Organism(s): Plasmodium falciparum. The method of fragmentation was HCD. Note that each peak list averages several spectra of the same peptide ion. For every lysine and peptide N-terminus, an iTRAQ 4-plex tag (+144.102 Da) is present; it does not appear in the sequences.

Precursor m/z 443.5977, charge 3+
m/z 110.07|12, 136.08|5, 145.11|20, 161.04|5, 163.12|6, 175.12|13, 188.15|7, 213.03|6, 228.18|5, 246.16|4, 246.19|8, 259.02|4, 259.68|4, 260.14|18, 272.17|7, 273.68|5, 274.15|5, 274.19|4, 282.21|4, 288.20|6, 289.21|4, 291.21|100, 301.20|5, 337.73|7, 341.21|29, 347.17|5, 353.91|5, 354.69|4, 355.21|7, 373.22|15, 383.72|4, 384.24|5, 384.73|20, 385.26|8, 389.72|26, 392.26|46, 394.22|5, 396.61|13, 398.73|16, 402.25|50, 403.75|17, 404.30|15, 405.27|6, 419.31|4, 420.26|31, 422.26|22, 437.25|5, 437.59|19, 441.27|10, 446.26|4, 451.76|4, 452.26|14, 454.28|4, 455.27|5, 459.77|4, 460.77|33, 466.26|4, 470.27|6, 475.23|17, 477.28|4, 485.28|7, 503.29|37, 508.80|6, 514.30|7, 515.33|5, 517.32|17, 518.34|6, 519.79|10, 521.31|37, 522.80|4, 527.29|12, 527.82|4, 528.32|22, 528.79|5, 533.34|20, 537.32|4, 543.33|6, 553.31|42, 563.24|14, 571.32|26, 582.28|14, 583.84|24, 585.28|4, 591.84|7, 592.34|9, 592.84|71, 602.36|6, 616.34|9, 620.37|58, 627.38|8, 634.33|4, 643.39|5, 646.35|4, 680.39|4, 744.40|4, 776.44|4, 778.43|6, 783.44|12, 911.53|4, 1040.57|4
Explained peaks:
y1	291.21
y2	420.26
y3	533.34
y4	620.37
y5	783.44
y6^2+	528.32
b1	274.15
b2^2+	273.68
b3^2+	355.21
b4^2+	398.73
b5^2+	455.27
b6^2+	519.79
y1-17	274.19
y2-18	402.25
y3-18	515.33
y4-18	602.36
b4-18	778.43
b4-18^2+	389.72
b5-18^2+	446.26
a1	246.16
p-18^3+	437.59
Imm-Y	136.08
cleaved tag	145.11
Peptide candidates:
1. EKYSIEK (99%)
Mods: only the fixed ones
Chemical formula: C52[13C]9H101N12[15N]3O17
Intensity explained: 34%
Bond coverage: 6 of 6